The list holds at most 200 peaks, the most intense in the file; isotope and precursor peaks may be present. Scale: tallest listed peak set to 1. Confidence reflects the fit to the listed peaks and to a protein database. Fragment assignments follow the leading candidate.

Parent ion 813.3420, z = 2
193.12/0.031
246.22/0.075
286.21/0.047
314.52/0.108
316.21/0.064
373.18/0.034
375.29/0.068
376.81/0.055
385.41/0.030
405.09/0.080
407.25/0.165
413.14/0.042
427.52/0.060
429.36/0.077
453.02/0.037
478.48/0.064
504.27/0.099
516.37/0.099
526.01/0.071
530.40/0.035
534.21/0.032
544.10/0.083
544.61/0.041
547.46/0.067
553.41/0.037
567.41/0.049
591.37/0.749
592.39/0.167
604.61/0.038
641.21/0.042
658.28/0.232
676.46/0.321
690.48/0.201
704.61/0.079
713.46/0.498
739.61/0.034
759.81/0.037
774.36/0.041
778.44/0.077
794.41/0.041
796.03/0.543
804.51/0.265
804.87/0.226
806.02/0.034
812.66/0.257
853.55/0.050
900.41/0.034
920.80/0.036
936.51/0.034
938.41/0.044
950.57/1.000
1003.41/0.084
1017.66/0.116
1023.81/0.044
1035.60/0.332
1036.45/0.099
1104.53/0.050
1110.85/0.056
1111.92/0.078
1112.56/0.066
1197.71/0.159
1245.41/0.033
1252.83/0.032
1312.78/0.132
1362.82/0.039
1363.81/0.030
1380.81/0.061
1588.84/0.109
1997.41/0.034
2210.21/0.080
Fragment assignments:
* 246.22 = y2 +AR
* 375.29 = y3 +E
* 504.27 = y4 +E
* 591.37 = y5 +S
* 690.48 = y6 +V
* 853.55 = y7 +Y
* 427.52 = y7^2+
* 950.57 = y8 +P
* 1197.71 = y10 +SC[Carbamidomethyl]
* 1312.78 = y11 +D
* 713.46 = y12^2+ +L
* 429.36 = b4
* 516.37 = b5 +S
* 676.46 = b6 +C[Carbamidomethyl]
* 936.51 = b8 +PY
* 1035.60 = b9 +V
* 1380.81 = b12 +SEE
* 704.61 = y12-H2O^2+
* 658.28 = b6-H2O
* 1017.66 = b9-H2O
* 1104.53 = b10-H2O
* 1362.82 = b12-H2O
* 286.21 = a3
* 804.51 = p-H2O^2+
* 592.39 = y5 isotope
* 1036.45 = b9 isotope
* 1363.81 = b12-H2O isotope
Assignment: AELDSC[Carbamidomethyl]PYVSEEAR [confident, 99%]
Calculated mass: 1624.7039 Da
Cleavages seen: 11 of 13
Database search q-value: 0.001
Organism: Desulfonema limicola

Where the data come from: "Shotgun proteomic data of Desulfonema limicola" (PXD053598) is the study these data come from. The sample under study is from Desulfonema limicola str. Jadebusen. Protein cleavage by trypsin. What were the spectra measured on? Bruker Daltonics amaZon series. Fragment tolerance: 0.5 m/z.